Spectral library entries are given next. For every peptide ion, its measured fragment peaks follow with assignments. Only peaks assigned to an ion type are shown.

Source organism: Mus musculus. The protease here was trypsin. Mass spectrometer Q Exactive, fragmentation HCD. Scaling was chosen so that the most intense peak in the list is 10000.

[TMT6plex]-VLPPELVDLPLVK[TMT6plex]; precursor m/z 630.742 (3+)
183.1490   4519 (int LP-28)
185.1647   1047 (int LV-28)
211.1438   2966 (int LP)
213.1593   721 (int LV)
227.1023   709 (int PE)
230.1699   6812 (whole tag)
301.2433   1433 (a1)
324.1548   1247 (int PPE)
328.1858   1174 (int LVD)
329.2382   3772 (b1)
343.2426   1215 (y4(2+))
376.2752   8984 (y1)
437.2386   831 (int LPPE)
442.3221   10000 (b2)
475.3435   7539 (y2)
539.3743   926 (b3)
588.4276   2654 (y3)
651.3335   1881 (int PPELVD)
685.4800   8687 (y4)
765.4697   9551 (b5)
878.5543   2312 (b6)
1092.6495   1127 (b8)
Probability: 0.99

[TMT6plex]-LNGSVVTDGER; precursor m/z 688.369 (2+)
112.0871   1116 (R-17 immonium)
158.0922   1503 (y1-17)
175.1188   7426 (y1)
230.1701   9814 (whole tag)
315.2589   1911 (a1)
343.2540   1649 (b1)
361.1826   10000 (y3)
601.3481   1393 (b4)
672.4250   918 (a5)
700.4181   2607 (b5)
799.4883   1787 (b6)
1015.5602   2108 (b8)
1033.4889   1647 (y10)
Probability: 0.98

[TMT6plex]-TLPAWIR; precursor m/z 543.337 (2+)
112.0870   880 (R-17 immonium)
158.0921   1540 (y1-17)
159.0914   8673 (W immonium)
169.0968   962 (int PA)
175.1187   10000 (y1)
230.1698   5283 (whole tag)
271.1758   1758 (y2-17)
303.2224   1345 (a1)
331.2171   4204 (b1)
355.1757   2362 (int PAW)
416.3063   1168 (a2)
426.2903   705 (b2-18)
444.3011   5714 (b2)
457.2547   861 (y3-17)
468.2600   1022 (int LPAW)
584.3958   1774 (a4)
612.3905   7963 (b4)
625.3443   1470 (y5-17)
642.3707   3476 (y5)
755.4550   1615 (y6)
770.4745   3221 (a5)
798.4694   3494 (b5)
Probability: 0.99

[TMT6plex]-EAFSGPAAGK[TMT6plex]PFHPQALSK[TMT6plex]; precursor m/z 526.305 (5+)
102.0552   1329 (E immonium)
110.0714   7573 (H immonium)
120.0807   10000 (F immonium)
226.1181   2094 (int PQ)
230.1698   7603 (whole tag)
297.1552   1165 (int PQA)
359.2126   1594 (b1)
376.2750   6606 (y1)
430.2491   5161 (b2)
436.7727   1252 (y6(2+))
463.3072   2305 (y2)
576.3902   1288 (y3)
577.3172   2502 (b3)
604.0280   1356 (y13(3+))
647.4276   2693 (y4)
664.3480   1080 (b4)
721.3700   2583 (b5)
872.5385   2172 (y6)
Probability: 0.99

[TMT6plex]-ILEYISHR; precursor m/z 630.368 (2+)
110.0714   6167 (H immonium)
136.0754   1638 (Y immonium)
158.0921   1290 (y1-17)
175.1186   5947 (y1)
230.1697   10000 (whole tag)
315.2586   3003 (a1)
343.2535   4753 (b1)
382.1827   765 (y3-17)
456.3372   812 (b2)
585.3799   2379 (b3)
675.3552   1002 (y5)
748.4427   2197 (b4)
861.5262   957 (b5)
917.4818   1594 (y7)
948.5587   1074 (b6)
Probability: 0.99